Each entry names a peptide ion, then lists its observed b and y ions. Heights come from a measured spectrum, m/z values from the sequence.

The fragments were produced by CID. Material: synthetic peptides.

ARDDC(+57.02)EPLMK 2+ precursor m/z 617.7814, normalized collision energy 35
228.146   54 b2,
278.153   223 y2,
309.170   7 y5^2+,
343.172   88 b3,
374.140   36 b6^2+,
389.185   10 y6^2+,
391.237   32 y3,
422.666   221 b7^2+,
446.699   15 y7^2+,
458.199   526 b4,
479.208   105 b8^2+,
488.290   846 y4,
504.212   58 y8^2+,
544.729   44 b9^2+,
582.263   67 y9^2+,
747.273   999 b6,
777.363   362 y6,
844.325   47 b7,
892.390   83 y7,
957.409   805 b8,
1007.417   146 y8,
1088.450   624 b9

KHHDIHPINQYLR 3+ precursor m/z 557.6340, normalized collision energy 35
175.119   36 y1,
202.114   4 b3^2+,
226.137   6 y3^2+,
266.161   65 b2,
288.203   12 y2,
290.166   18 y4^2+,
316.169   5 b5^2+,
347.188   4 y5^2+,
384.699   146 b6^2+,
403.220   58 b3,
433.225   24 b7^2+,
451.266   45 y3,
452.256   372 y7^2+,
489.767   135 b8^2+,
518.247   505 b4,
520.785   139 y8^2+,
546.789   206 b9^2+,
577.327   679 y9^2+,
579.325   35 y4,
631.331   41 b5,
634.841   141 y10^2+,
692.349   27 b11^2+,
693.368   242 y5,
703.370   823 y11^2+,
748.891   35 b12^2+,
768.390   195 b6,
771.900   999 y12^2+,
806.452   38 y6,
865.443   2 b7,
903.505   477 y7,
978.527   2 b8,
1040.564   25 y8,
1092.570   1 b9,
1153.648   20 y9,
1268.675   14 y10

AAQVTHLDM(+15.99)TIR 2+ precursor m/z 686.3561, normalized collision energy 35
271.140   241 b3,
288.203   48 y2,
361.203   7 b7^2+,
370.208   115 b4,
389.251   71 y3,
451.232   136 y7^2+,
471.256   120 b5,
501.755   175 y8^2+,
536.286   381 y4,
542.758   44 b10^2+,
551.290   220 y9^2+,
599.300   20 b11^2+,
608.315   209 b6,
615.319   315 y10^2+,
650.838   129 y11^2+,
651.313   624 y5,
721.399   341 b7,
764.397   557 y6,
836.426   429 b8,
901.456   901 y7,
983.461   76 b9,
1002.504   999 y8,
1084.509   45 b10,
1101.572   264 y9,
1197.593   82 b11,
1229.631   18 y10,
1300.668   1 y11

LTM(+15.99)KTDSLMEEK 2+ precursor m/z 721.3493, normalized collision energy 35
215.139   11 b2,
276.155   344 y2,
362.174   54 b3,
368.681   24 y6^2+,
397.192   19 b7^2+,
405.198   74 y3,
426.194   40 y7^2+,
476.718   47 y8^2+,
490.269   168 b4,
519.254   85 b9^2+,
536.238   203 y4,
540.766   91 y9^2+,
583.775   97 b10^2+,
591.317   177 b5,
614.283   999 y10^2+,
648.297   320 b11^2+,
649.323   365 y5,
664.807   396 y11^2+,
706.344   874 b6,
736.355   473 y6,
793.376   59 b7,
851.382   404 y7,
906.460   143 b8,
952.429   819 y8,
1037.501   97 b9,
1080.524   374 y9,
1166.543   266 b10,
1227.560   76 y10,
1295.586   192 b11,
1328.607   10 y11

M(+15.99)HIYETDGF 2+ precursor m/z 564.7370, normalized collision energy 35
166.086   137 y1,
223.108   356 y2,
281.128   1 b4^2+,
285.102   73 b2,
338.135   176 y3,
345.649   3 b5^2+,
396.173   28 b6^2+,
398.186   239 b3,
439.182   475 y4,
453.687   38 b7^2+,
482.197   411 b8^2+,
690.292   999 b5,
731.288   88 y6,
791.339   468 b6,
844.372   40 y7,
906.366   731 b7,
963.388   808 b8,
981.431   14 y8

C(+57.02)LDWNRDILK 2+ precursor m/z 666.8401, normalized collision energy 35
260.197   365 y2,
274.122   207 b2,
373.281   475 y3,
379.730   19 y6^2+,
389.149   787 b3,
423.190   136 b6^2+,
472.769   298 y7^2+,
480.703   207 b7^2+,
488.308   120 y4,
530.283   138 y8^2+,
537.245   307 b8^2+,
575.228   153 b4,
586.825   114 y9^2+,
593.787   446 b9^2+,
644.409   816 y5,
689.271   21 b5,
758.452   126 y6,
845.372   116 b6,
944.531   402 y7,
960.399   766 b7,
1059.558   264 y8,
1073.483   511 b8,
1186.567   999 b9

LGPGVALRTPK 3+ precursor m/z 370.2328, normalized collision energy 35
147.113   1 y1,
171.113   98 b2,
173.110   1 y3^2+,
244.166   1 y2,
251.161   1 y4^2+,
268.166   1 b3,
307.703   8 y5^2+,
325.187   2 b4,
343.221   5 y6^2+,
345.213   1 y3,
382.742   1 b8^2+,
392.756   8 y7^2+,
421.266   28 y8^2+,
424.255   3 b5,
433.266   1 b9^2+,
469.793   999 y9^2+,
481.793   1 b10^2+,
495.293   1 b6,
498.303   518 y10^2+,
501.314   1 y4,
608.377   1 b7,
614.398   1 y5,
685.436   1 y6,
784.504   1 y7,
841.525   1 y8,
865.525   1 b9

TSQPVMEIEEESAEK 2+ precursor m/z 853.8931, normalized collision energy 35
276.155   9 y2,
317.146   31 b3,
347.193   18 y3,
411.180   12 y7^2+,
414.198   8 b4,
434.225   70 y4,
467.722   3 y8^2+,
513.267   68 b5,
532.243   2 y9^2+,
563.267   48 y5,
597.763   14 y10^2+,
644.307   77 b6,
647.298   18 y11^2+,
692.310   97 y6,
695.824   284 y12^2+,
759.853   392 y13^2+,
773.350   60 b7,
803.369   34 y14^2+,
821.352   400 y7,
886.434   65 b8,
934.436   188 y8,
1015.477   39 b9,
1063.479   221 y9,
1144.519   22 b10,
1194.519   279 y10,
1273.562   37 b11,
1293.588   39 y11,
1360.594   22 b12,
1390.641   999 y12,
1431.631   10 b13,
1518.699   14 y13,
1560.673   24 b14

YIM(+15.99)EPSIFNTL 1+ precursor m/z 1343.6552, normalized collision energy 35
424.190   32 b3,
494.261   12 y4,
553.233   70 b4,
607.345   25 y5,
650.285   41 b5,
694.377   7 y6,
737.317   115 b6,
791.430   999 y7,
850.401   728 b7,
920.472   150 y8,
997.470   613 b8,
1067.508   316 y9,
1111.513   414 b9,
1180.592   11 y10,
1212.561   615 b10